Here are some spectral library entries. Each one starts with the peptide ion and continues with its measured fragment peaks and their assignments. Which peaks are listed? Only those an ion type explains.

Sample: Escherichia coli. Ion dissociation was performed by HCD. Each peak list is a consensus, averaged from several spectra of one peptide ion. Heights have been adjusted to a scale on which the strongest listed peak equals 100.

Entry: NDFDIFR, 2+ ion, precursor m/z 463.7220
- 120.081(100) = immonium F
- 86.097(81) = immonium L/I
- 175.119(62) = y1
- 88.039(55) = immonium D
- 435.271(47) = y3
- 87.055(47) = a1
- 550.298(38) = y4
- 322.187(31) = y2
- 305.160(23) = y2-NH3
- 202.082(23) = a2
- 230.077(22) = b2
- 158.092(18) = y1-NH3
- 697.365(16) = y5
- 201.123(11) = int. DI-CO
- 112.087(7) = immonium R-NH3
- 213.050(5) = b2-NH3
- 229.118(4) = int. DI
- 212.066(4) = b2-H2O
- 378.129(4) = int. DFD
Conf.: confident, 99%

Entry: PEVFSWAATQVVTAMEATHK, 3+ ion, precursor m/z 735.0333
- 227.103(100) = b2
- 888.424(77) = b8
- 326.171(68) = b3
- 284.172(67) = y2
- 120.081(54) = immonium F
- 199.108(47) = a2
- 110.071(46) = immonium H
- 987.491(44) = y9
- 385.220(36) = y3
- 787.375(34) = y7
- 230.113(33) = int. TQ
- 129.102(33) = y1-H2O
- 159.092(31) = immonium W
- 456.257(29) = y4
- 716.340(29) = y6
- 266.161(28) = y2-H2O
- 147.113(28) = y1
- 101.071(27) = immonium Q
- 817.388(25) = b7
- 560.271(24) = b5
- 746.351(24) = b6
- 239.114(24) = int. TH
- 473.240(23) = b4
- 226.118(22) = int. AAT-H2O
- 585.301(20) = y5
- 728.341(19) = b6-H2O
- 870.419(18) = b8-H2O
- 1086.565(18) = y10
- 718.352(17) = a6
- 183.113(17) = int. VT-H2O
- 228.135(15) = int. QV
- 799.383(14) = b7-H2O
- 971.466(14) = b9-H2O
- 201.124(14) = int. VT
- 244.130(14) = int. AAT
- 130.086(14) = y1-NH3
- 345.157(12) = int. SWA
- 200.140(12) = int. QV-CO
- 212.104(12) = int. TQ-H2O
- 445.248(11) = a4
- 542.256(10) = b5-H2O
Conf.: confident, 99%